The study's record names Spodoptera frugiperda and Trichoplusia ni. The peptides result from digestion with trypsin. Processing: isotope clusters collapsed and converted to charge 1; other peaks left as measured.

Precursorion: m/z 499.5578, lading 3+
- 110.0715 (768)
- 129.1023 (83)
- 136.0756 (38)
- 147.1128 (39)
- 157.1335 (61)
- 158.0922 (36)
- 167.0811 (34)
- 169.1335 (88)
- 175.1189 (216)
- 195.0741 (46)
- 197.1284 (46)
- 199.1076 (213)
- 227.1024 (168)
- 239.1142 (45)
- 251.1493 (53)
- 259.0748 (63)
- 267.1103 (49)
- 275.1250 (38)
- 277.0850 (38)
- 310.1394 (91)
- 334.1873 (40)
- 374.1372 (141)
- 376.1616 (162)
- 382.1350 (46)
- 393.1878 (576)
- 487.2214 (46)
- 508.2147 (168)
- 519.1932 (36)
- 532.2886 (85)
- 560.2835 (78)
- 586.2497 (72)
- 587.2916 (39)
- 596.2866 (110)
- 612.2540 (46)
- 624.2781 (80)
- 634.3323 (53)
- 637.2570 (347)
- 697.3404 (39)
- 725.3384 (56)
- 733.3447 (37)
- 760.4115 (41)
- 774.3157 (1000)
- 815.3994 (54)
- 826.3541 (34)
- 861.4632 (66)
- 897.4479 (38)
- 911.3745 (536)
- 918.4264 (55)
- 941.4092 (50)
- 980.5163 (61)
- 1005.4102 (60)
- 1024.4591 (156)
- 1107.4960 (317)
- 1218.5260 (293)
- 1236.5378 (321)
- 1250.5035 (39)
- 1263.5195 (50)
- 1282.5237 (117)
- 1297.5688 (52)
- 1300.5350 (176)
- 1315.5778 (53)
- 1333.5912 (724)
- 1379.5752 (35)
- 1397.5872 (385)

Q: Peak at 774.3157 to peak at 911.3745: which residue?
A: A residue mass of 137.0589, that of histidine (H), matches the observed gap of 137.0588.

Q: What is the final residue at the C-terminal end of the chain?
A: Arginine (R).

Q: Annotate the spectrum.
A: 175.12 -> y1, 393.19 -> y2, 508.21 -> y3, 637.26 -> y4, 774.32 -> y5, 911.37 -> y6, 1024.46 -> y7, 586.25 -> y8^2, 1300.54 -> y9, 1397.59 -> y10, 197.13 -> b2, 158.09 -> y1-NH3, 376.16 -> y2-NH3, 1107.50 -> y8-CH4SO, 1236.54 -> y9-CH4SO, 1282.52 -> y9-H2O, 1333.59 -> y10-CH4SO, 1379.58 -> y10-H2O, 169.13 -> a2, 199.11 -> int. PE-CO, 227.10 -> int. PE, 239.11 -> int. HE-CO, 251.15 -> int. LH, 259.07 -> int. EM[Oxidation]-H2O, 267.11 -> int. HE, 275.13 -> int. HH, 277.09 -> int. EM[Oxidation], 374.14 -> int. PEM[Oxidation], 382.14 -> int. HED, 487.22 -> int. PEM[Oxidation]L, 519.19 -> int. HHED, 624.28 -> int. PEM[Oxidation]LH, 110.07 -> imm(H)

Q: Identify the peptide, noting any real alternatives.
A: VPEM[Oxidation]LHHEDW[Dioxidation]R
ID confidence: highly likely, 90%
Alternatives: none close

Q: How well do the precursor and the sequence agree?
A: The theoretical value, m/z 499.5577, yields a relative error of +0.1 ppm.

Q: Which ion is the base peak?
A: That peak, m/z 774.3157, is y5: the last 5 residues (HEDWR), charge 1+.

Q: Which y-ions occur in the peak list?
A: y1, y2, y3, y4, y5, y6, y7, y8, y9 and y10.